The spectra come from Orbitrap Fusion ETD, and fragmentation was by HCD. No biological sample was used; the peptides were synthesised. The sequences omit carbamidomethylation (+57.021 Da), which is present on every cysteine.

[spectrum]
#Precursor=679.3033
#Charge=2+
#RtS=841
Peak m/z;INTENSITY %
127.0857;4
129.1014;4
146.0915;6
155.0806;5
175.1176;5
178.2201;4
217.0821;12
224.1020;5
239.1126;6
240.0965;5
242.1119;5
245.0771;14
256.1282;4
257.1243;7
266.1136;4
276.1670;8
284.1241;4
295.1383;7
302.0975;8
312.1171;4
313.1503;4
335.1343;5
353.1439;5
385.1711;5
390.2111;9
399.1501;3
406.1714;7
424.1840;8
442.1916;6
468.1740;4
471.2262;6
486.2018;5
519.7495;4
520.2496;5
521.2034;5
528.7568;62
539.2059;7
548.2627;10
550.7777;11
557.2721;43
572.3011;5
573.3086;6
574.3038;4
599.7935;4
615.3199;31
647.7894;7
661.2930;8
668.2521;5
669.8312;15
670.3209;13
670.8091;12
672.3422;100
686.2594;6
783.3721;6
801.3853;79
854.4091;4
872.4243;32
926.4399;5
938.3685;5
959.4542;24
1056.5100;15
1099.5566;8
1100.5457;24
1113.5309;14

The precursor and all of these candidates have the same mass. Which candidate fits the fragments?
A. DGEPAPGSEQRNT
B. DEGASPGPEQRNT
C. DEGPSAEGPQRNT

C

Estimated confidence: 99%
Assigned peaks: int(GP-28) at 127.0857; int(GP) at 155.0806; a2 at 217.0821; int(GPS-18) at 224.1020; int(GPS) at 242.1119; b2 at 245.0771; int(PSA) at 256.1282; int(EGP-18) at 266.1136; int(EGP) at 284.1241; b3 at 302.0975; int(GPSA) at 313.1503; int(PSAE) at 385.1711; y3 at 390.2111; b4 at 399.1501; int(PSAEG) at 442.1916; b5-18 at 468.1740; y9-18^2 at 471.2262; y10-18^2 at 519.7495; y10-17^2 at 520.2496; y10^2 at 528.7568; b6-18 at 539.2059; y11-18^2 at 548.2627; y11^2 at 557.2721; y5 at 615.3199; b7-18 at 668.2521; y6 at 672.3422; b7 at 686.2594; y7-18 at 783.3721; y7 at 801.3853; y8-18 at 854.4091; y8 at 872.4243; y9 at 959.4542; y10 at 1056.5100; y11 at 1113.5309